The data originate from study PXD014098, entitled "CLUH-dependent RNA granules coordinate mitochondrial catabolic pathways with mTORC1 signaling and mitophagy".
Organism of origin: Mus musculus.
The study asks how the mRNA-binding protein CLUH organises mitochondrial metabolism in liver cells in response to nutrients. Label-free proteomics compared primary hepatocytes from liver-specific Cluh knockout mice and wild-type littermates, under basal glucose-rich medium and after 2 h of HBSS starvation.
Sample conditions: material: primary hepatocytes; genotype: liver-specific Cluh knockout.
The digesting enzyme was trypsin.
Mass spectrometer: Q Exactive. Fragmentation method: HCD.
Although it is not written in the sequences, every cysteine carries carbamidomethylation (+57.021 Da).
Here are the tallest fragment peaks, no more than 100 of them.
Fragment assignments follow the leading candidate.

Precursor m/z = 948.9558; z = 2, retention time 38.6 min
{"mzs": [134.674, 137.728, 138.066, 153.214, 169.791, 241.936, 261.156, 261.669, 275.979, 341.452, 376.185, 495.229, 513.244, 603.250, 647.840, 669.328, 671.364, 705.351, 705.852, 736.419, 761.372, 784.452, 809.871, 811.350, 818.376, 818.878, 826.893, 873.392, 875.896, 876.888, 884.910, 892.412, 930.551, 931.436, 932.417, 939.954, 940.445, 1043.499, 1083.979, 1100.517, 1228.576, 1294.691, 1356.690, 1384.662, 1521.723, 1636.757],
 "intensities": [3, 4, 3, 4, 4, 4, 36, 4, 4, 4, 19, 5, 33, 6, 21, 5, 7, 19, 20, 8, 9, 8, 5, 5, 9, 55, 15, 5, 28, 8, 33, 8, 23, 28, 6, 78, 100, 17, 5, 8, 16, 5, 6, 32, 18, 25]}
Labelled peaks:
- 261.16: y2
- 376.19: y3
- 495.23: y4-H2O
- 513.24: y4
- 603.25: b5
- 647.84: y12++
- 669.33: y6
- 705.35: y13++
- 705.85: y13++ isotope
- 761.37: b14++
- 809.87: b15-H2O++
- 818.38: y15-NH3++
- 818.88: b15++
- 826.89: y15++
- 873.39: b7
- 875.90: b16++
- 892.41: y16++
- 939.95: precursor-H2O++
- 940.45: precursor-NH3++
- 1043.50: b9
- 1100.52: b10
- 1228.58: b11
- 1384.66: b13
- 1521.72: b14
- 1636.76: b15
Candidates: {"LMQDDNRGLGQGVHDNK": "99%"}
PTMs: none
Calculated mass: 1895.8908 Da
Bond coverage: 12 of 16
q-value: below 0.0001
Species: Mus musculus
Observed mass: 1895.897 Da
Order taken from the database: Q3-D4, N6-R7, G8-L9, G12-V13